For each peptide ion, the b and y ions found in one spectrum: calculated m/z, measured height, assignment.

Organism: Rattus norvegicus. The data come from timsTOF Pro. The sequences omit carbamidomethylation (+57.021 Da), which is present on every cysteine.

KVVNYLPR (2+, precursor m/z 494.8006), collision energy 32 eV
385.256 66 y3
548.319 31 y4
662.362 47 y5
717.429 14 b6
761.430 100 y6
860.499 24 y7

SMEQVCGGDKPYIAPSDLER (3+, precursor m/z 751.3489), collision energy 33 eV
219.080 100 b2
358.682 48 y6(2+)
417.246 29 y3
450.743 66 y8(2+)
476.181 46 b4
575.249 32 b5
580.801 35 y10(2+)
619.305 29 y5
676.784 52 b12(2+)
716.357 67 y6
730.873 76 y13(2+)
733.326 69 b13(2+)
735.280 38 b6
759.383 38 y14(2+)
768.845 28 b14(2+)
787.394 70 y7
792.302 30 b7
839.399 65 y15(2+)
888.933 34 y16(2+)
900.479 14 y8
952.962 46 y17(2+)
1017.483 39 y18(2+)
1092.445 38 b10

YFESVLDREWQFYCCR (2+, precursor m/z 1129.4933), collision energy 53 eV
658.244 36 y4
805.312 80 y5
933.371 46 y6
1010.494 18 b8
1119.450 100 y7
1248.492 16 y8

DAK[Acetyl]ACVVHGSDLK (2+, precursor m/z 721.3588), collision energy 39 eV
260.197 50 y2
357.177 80 b3
375.224 50 y3
428.214 44 b4
462.256 42 y4
519.277 45 y5
588.245 65 b5
656.336 100 y6
687.313 8 b6
755.405 34 y7
786.381 55 b7
854.473 44 y8
1014.504 45 y9
1067.494 40 b10
1085.541 16 y10
1182.521 43 b11
1255.646 21 y11
1295.605 64 b12

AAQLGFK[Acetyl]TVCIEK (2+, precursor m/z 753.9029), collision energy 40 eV
271.140 55 b3
276.155 15 y2
384.224 40 b4
389.239 33 y3
441.246 35 b5
549.270 61 y4
588.314 24 b6
648.339 35 y5
749.386 66 y6
758.420 20 b7
859.467 6 b8
919.492 42 y7
958.536 6 b9
1066.560 35 y8
1118.566 1 b10
1123.582 100 y9
1231.650 6 b11
1236.666 31 y10
1360.693 4 b12
1364.724 5 y11

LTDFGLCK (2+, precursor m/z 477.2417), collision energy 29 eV
307.143 24 y2
330.166 18 b3
420.228 38 y3
477.234 46 b4
477.249 100 y4
534.256 34 b5
624.317 21 y5
647.340 25 b6
739.344 5 y6
840.392 31 y7